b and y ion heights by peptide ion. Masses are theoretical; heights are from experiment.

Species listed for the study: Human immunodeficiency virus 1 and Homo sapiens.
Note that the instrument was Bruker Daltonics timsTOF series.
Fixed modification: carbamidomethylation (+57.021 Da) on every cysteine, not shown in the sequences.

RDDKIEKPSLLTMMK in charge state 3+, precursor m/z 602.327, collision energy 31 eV
258.132; 36 <b_4^2>
272.135; 56 <b_2>
278.153; 65 <y_2>
314.674; 52 <b_5^2>
379.196; 29 <b_6^2>
387.162; 46 <b_3>
409.194; 28 <y_3>
443.243; 89 <b_7^2>
460.751; 56 <y_8^2>
491.769; 47 <b_8^2>
510.241; 27 <y_4>
515.257; 38 <b_4>
524.798; 37 <y_9^2>
535.285; 45 <b_9^2>
589.320; 94 <y_10^2>
591.828; 39 <b_10^2>
623.326; 33 <y_5>
628.341; 30 <b_5>
645.862; 70 <y_11^2>
648.370; 97 <b_11^2>
698.893; 48 <b_12^2>
709.909; 23 <y_12^2>
736.410; 31 <y_6>
757.384; 53 <b_6>
764.414; 72 <b_13^2>
767.423; 54 <y_13^2>
823.442; 40 <y_7>
829.934; 38 <b_14^2>
885.479; 100 <b_7>
920.494; 55 <y_8>
1048.589; 35 <y_9>

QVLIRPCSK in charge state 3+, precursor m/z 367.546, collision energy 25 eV
234.145; 60 <y_2>
380.710; 58 <y_6^2>
394.175; 36 <y_3>
437.252; 72 <y_7^2>
477.763; 38 <b_8^2>
486.787; 100 <y_8^2>
491.228; 50 <y_4>
647.329; 32 <y_5>
760.413; 91 <y_6>

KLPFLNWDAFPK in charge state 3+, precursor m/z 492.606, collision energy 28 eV
244.166; 47 <y_2>
391.234; 62 <y_3>
462.271; 87 <y_4>
486.307; 44 <b_4>
577.298; 100 <y_5>
599.392; 53 <b_5>
617.816; 72 <y_10^2>
763.377; 61 <y_6>
1085.578; 29 <b_9>

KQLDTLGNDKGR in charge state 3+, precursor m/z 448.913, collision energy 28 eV
360.235; 22 <y_3>
380.209; 44 <y_7^2>
430.733; 35 <y_8^2>
475.262; 30 <y_4>
485.272; 27 <b_4>
488.246; 33 <y_9^2>
544.788; 74 <y_10^2>
586.320; 39 <b_5>
589.305; 23 <y_5>
608.818; 48 <y_11^2>
646.327; 100 <y_6>
756.425; 23 <b_7>
759.411; 36 <y_7>
975.485; 31 <y_9>

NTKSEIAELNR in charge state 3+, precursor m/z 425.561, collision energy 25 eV
289.162; 53 <y_2>
344.193; 41 <b_3>
402.246; 63 <y_3>
431.225; 20 <b_4>
530.293; 23 <y_9^2>
531.289; 100 <y_4>
560.267; 68 <b_5>
602.326; 50 <y_5>
673.352; 43 <b_6>
715.410; 26 <y_6>
744.389; 32 <b_7>
931.484; 24 <y_8>

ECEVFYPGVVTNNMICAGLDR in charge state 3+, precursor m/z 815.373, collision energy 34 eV
290.081; 31 <b_2>
290.146; 40 <y_2>
403.230; 36 <y_3>
419.123; 30 <b_3>
460.251; 92 <y_4>
468.225; 80 <y_8^2>
518.192; 33 <b_4>
531.289; 55 <y_5>
632.792; 52 <y_11^2>
665.260; 33 <b_5>
691.319; 52 <y_6>
731.861; 29 <y_13^2>
760.371; 39 <y_14^2>
804.403; 48 <y_7>
808.898; 72 <y_15^2>
828.323; 43 <b_6>
890.429; 53 <y_16^2>
935.444; 49 <y_8>
963.964; 42 <y_17^2>
982.398; 36 <b_8>
1049.487; 51 <y_9>
1078.019; 80 <y_19^2>
1081.466; 31 <b_9>
1163.530; 100 <y_10>
1264.577; 56 <y_11>

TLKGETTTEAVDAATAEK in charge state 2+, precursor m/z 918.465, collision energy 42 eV
347.193; 64 <y_3>
400.255; 64 <b_4>
448.240; 34 <y_4>
519.277; 62 <y_5>
529.298; 43 <b_5>
590.314; 46 <y_6>
630.346; 37 <b_6>
705.341; 33 <y_7>
731.393; 58 <b_7>
804.410; 43 <y_8>
875.447; 100 <y_9>
961.484; 40 <b_9>
1032.521; 35 <b_10>
1105.537; 32 <y_11>
1246.616; 71 <b_12>